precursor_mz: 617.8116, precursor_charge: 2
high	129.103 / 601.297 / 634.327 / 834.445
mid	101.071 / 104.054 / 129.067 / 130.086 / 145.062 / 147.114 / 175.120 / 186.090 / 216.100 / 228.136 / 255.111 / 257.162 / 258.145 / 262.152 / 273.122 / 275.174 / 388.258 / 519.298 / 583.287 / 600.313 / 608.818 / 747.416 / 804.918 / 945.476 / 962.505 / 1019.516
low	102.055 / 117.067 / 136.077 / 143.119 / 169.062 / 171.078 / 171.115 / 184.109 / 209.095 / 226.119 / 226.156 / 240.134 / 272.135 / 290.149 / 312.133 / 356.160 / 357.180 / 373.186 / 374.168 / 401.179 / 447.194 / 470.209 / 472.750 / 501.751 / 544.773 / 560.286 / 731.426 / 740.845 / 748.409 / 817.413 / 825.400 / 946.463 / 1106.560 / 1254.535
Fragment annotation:
147.114 → y1 +K
275.174 → y2 +Q
388.258 → y3 +L
519.298 → y4 +M
634.327 → y5 +D
747.416 → y6 +L
834.445 → y7 +S
962.505 → y8 +Q
1019.516 → y9 +G
1106.560 → y10 +S
129.067 → b2 +AG
216.100 → b3 +S
273.122 → b4 +G
401.179 → b5 +Q
601.297 → b7 +SL
129.103 → y1-H2O
130.086 → y1-NH3
257.162 → y2-H2O
258.145 → y2-NH3
817.413 → y7-NH3
945.476 → y8-NH3
472.750 → y8-H2O++
501.751 → y9-NH3++
544.773 → y10-H2O++
255.111 → b4-H2O
470.209 → b6-H2O
583.287 → b7-H2O
101.071 → a2
373.186 → a5
117.067 → int(GS-CO)
145.062 → int(GS)
186.090 → int(GQ)
447.194 → int(SLDM)
104.054 → Imm-M
Candidates:
1) AGSGQSLDMLQK (confidence 99%)
Monoisotopic mass: 1233.6023 Da
Precursor error: +5.1 ppm
Matched intensity: 71%
Bonds covered: 10 of 11
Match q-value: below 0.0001
Order taken from the database: A1-G2

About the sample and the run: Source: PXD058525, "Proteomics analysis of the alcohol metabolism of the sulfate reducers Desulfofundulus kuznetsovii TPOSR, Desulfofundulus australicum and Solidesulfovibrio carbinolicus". The enzyme used for digestion was trypsin. Instrument used: Orbitrap Exploris 480. Fragmentation used: HCD.